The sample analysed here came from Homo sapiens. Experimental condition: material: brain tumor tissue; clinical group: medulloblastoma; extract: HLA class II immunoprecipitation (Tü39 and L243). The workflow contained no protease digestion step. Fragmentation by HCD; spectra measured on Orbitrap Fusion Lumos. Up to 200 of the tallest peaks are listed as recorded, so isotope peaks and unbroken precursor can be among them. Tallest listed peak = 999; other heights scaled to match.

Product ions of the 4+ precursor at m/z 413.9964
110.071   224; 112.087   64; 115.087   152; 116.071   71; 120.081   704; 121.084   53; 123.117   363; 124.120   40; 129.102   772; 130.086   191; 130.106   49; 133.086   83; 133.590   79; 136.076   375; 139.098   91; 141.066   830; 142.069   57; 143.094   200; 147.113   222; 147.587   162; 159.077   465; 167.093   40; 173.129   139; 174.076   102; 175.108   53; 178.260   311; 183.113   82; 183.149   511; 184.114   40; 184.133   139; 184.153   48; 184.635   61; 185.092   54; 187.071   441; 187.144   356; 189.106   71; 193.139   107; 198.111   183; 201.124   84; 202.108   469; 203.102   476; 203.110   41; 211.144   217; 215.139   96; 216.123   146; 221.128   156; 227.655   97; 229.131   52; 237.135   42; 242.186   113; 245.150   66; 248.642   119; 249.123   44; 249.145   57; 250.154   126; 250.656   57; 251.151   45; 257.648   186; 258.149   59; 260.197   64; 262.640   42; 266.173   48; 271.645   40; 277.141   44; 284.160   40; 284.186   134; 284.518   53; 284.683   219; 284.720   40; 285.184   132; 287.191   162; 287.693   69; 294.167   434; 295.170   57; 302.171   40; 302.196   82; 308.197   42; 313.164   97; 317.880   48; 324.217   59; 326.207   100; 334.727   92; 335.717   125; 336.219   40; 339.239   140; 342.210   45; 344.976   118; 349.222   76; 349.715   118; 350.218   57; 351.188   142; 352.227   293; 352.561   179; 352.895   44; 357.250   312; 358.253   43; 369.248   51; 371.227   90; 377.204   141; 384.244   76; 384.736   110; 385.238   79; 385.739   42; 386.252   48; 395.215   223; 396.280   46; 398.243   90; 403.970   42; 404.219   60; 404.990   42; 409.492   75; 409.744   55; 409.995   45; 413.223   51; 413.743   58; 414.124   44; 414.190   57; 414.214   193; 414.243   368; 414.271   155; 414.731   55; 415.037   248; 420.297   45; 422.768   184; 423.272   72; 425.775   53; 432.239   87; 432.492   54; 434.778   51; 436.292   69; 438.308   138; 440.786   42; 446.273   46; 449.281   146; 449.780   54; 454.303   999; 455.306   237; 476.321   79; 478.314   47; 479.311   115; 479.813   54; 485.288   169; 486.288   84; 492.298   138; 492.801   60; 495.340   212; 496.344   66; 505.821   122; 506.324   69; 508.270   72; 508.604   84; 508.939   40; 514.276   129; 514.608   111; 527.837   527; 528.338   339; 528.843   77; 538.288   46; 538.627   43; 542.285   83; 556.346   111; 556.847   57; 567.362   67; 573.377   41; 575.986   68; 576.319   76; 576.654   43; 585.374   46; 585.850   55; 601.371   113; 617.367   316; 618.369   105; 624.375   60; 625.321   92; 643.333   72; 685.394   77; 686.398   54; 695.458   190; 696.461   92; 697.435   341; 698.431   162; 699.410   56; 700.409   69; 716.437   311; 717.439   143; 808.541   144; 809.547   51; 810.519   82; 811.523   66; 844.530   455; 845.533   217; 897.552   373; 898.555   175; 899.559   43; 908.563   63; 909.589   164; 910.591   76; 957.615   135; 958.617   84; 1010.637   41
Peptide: RHTFTLSLPRLKPS
Match confidence: confident
Modified residues: none
Monoisotopic mass: 1651.9522 Da
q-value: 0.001
Protein: Macrophage colony-stimulating factor 1 receptor (CSF1R, P07333)
Residues: 361-374
Precursor neutral mass: 1651.956 Da
Stretches of unproven order: R1-H2, P9-K12, P13-S14
Ion assignments:
- 203.102: y2
- 697.435: y6
- 349.222: y6^2
- 810.519: y7
- 897.552: y8
- 449.281: y8^2
- 1010.637: y9
- 505.821: y9^2
- 556.346: y10^2
- 294.167: b2
- 147.587: b2^2
- 395.215: b3
- 198.111: b3^2
- 542.285: b4
- 271.645: b4^2
- 643.333: b5
- 185.092: y2-H2O
- 277.141: b2-NH3
- 377.204: b3-H2O
- 189.106: b3-H2O^2
- 262.640: b4-H2O^2
- 625.321: b5-H2O
- 313.164: b5-H2O^2
- 266.173: a2
- 409.492: precursor-H2O^4
- 284.160: internal TLS-H2O
- 302.171: internal TLS
- 339.239: internal LKP
- 495.340: internal PRLK
- 110.071: imm(H)
- 112.087: imm(R-NH3)
- 120.081: imm(F)
- 121.084: imm(F) isotope
- 295.170: b2 isotope
- 409.744: precursor-H2O^4 isotope
- 409.995: precursor-H2O^4 2nd isotope
- 449.780: y8^2 isotope
- 496.344: internal PRLK isotope
- 506.324: y9^2 isotope
- 556.847: y10^2 isotope
- 811.523: y7 isotope
- 898.555: y8 isotope
- 899.559: y8 2nd isotope